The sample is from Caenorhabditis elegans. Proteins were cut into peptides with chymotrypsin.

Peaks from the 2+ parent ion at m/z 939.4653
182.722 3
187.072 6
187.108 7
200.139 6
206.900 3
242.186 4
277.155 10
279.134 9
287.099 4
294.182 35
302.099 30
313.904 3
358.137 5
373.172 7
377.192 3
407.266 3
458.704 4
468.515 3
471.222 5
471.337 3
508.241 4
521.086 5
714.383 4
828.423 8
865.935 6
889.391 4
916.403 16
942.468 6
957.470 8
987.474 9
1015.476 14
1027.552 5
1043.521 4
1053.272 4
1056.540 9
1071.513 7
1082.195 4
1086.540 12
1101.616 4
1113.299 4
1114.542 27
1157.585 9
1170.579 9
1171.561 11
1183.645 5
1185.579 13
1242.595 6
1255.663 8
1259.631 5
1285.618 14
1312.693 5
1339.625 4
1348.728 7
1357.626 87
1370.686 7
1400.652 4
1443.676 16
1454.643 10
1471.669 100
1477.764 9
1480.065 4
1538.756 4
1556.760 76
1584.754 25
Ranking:
1. ADDVETERVVAGDNIKF (0.99)
Mods: none | Formula: C80H128N22O30 | Precursor mass error: -0.3 ppm | Share of listed intensity explained: 73% | Bond coverage: 12 of 16 | Measured neutral mass: 1876.916 Da
Ions assigned:
294.182 → y2
407.266 → y3
1348.728 → y12
1477.764 → y13
187.072 → b2
302.099 → b3
916.403 → b8
458.704 → b8 2+
1015.476 → b9
508.241 → b9 2+
1114.542 → b10
1185.579 → b11
1242.595 → b12
1357.626 → b13
1471.669 → b14
1584.754 → b15
277.155 → y2-NH3
1101.616 → y10-NH3
1339.625 → b13-H2O
1454.643 → b14-NH3
987.474 → a9
1086.540 → a10
1157.585 → a11
1443.676 → a14
1556.760 → a15
242.186 → int. IK
287.099 → int. GDN
358.137 → int. AGDN